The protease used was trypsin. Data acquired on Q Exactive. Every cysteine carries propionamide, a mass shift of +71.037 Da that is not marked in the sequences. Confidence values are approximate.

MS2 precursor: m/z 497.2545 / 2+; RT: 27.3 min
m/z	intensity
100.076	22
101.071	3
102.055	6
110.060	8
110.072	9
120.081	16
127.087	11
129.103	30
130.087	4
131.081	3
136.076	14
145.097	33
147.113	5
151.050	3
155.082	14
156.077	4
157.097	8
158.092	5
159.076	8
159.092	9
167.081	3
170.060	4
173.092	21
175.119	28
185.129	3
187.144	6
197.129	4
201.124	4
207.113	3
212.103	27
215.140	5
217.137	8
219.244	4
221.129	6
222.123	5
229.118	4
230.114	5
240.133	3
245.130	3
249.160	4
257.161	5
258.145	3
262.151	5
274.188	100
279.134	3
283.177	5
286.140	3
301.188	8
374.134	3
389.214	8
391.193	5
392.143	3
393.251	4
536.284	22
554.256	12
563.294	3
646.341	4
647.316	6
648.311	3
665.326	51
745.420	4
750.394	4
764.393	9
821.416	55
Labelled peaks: 102.055 [immonium E] | 120.081 [immonium F] | 129.103 [int(GV-CO)] | 131.081 [int(TG-CO)] | 145.097 [a2] | 155.082 [b2-H2O] | 157.097 [int(GV)] | 158.092 [y1-NH3] | 159.076 [int(TG)] | 173.092 [b2] | 175.119 [y1] | 201.124 [int(VE-CO)] | 212.103 [b3-H2O] | 229.118 [int(VE)] | 230.114 [b3] | 240.133 [int(TGV-H2O)] | 257.161 [y2-NH3] | 258.145 [int(TGV)] | 274.188 [y2] | 286.140 [int(GVE)] | 374.134 [int(EFD-H2O)] | 389.214 [y3] | 392.143 [int(EFD)] | 536.284 [y4] | 647.316 [y5-H2O] | 665.326 [y5] | 764.393 [y6] | 821.416 [y7]
Top hit: ATGVEFDVR (confidence 99%)
Molecular formula: C43H68N12O15
Error: +1.7 ppm
Bond coverage: 7 of 8
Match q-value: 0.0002
Neutral mass: 992.494 Da